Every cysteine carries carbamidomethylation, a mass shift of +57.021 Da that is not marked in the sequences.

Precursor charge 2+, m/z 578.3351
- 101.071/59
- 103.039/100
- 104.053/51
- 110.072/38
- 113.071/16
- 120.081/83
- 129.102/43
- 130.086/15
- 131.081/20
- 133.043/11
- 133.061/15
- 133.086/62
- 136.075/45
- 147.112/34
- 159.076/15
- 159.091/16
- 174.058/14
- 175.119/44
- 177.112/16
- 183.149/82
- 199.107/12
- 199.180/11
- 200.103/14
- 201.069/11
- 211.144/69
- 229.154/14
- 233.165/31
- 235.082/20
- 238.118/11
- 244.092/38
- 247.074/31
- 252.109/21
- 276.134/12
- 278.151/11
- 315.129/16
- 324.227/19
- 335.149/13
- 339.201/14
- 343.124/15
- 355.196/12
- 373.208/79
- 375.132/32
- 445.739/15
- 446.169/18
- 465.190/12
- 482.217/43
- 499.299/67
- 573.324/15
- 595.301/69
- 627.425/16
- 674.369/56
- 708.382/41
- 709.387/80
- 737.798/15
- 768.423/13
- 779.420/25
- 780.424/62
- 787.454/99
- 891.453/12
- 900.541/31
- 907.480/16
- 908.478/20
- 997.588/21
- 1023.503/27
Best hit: GTPLLTSLPEK, confident
Theoretical neutral mass: 1154.6547 Da | Precursor mass error: +0.8 ppm | Share of listed intensity explained: 26% | Cleavages seen: 7 of 10 | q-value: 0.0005 | Organism: Homo sapiens | Neutral mass: 1154.656 Da | Peptide ends: one end was not made by the enzyme
Identified fragments: y1-H2O = 129.102 | y1-NH3 = 130.086 | a2 = 131.081 | y1 = 147.112 | b2 = 159.076 | b3-H2O = 238.118 | internal PLL = 324.227 | y3-H2O = 355.196 | y3 = 373.208 | y9^2 = 499.299 | y5 = 573.324 | y6 = 674.369 | y7 = 787.454 | y8 = 900.541 | y9 = 997.588

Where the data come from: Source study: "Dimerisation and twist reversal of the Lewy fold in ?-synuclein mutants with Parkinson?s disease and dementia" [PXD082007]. The material is from Homo sapiens. Sample details: material: brain; extract: sarkosyl-insoluble fraction; clinical group: Parkinson's disease; method: label-free LC-MS/MS, Q Exactive Plus. Digestion was done with trypsin. How were the ions fragmented? By HCD.